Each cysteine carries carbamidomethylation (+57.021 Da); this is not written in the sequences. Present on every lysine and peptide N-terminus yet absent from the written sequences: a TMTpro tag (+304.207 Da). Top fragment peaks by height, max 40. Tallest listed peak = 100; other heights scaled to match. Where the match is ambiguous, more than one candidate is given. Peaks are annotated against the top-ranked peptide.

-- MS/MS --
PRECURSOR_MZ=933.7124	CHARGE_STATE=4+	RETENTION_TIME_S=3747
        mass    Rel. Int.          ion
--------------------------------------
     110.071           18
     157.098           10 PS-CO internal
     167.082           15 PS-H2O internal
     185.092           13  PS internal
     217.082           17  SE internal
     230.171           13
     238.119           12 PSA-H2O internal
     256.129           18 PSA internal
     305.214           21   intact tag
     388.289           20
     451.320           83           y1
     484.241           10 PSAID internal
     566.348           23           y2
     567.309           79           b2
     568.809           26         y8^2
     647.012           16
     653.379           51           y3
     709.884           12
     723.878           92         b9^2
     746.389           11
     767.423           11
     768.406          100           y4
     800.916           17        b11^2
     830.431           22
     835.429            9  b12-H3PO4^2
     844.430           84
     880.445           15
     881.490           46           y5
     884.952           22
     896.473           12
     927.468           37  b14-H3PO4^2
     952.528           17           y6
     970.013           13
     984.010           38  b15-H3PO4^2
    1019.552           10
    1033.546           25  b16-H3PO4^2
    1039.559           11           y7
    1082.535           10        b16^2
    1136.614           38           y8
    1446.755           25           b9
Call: FDPCRPQLQPGS(ph)PSLVSEESPSAIDSDK
Certainty: low, 55%
Next best: FDPCRPQLQPGSPS(ph)LVSEESPSAIDSDK (low, 45%)
The fragments leave the site open.
Organism: Homo sapiens

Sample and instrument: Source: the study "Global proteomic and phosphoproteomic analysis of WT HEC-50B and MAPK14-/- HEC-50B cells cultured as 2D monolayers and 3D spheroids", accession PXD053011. Organism(s): Homo sapiens. Recorded for this sample: strain: HEC-50B; material: cells; time: 12 days culture; extract: phosphopeptides (Fe-NTA enrichment); mixed conditions: wild type and MAPK14 knockout, 2D monolayer and 3D spheroid; fraction: 3. The proteins underwent trypsin digestion. Mass spectrometer: Orbitrap Exploris 480. Fragmentation method: HCD.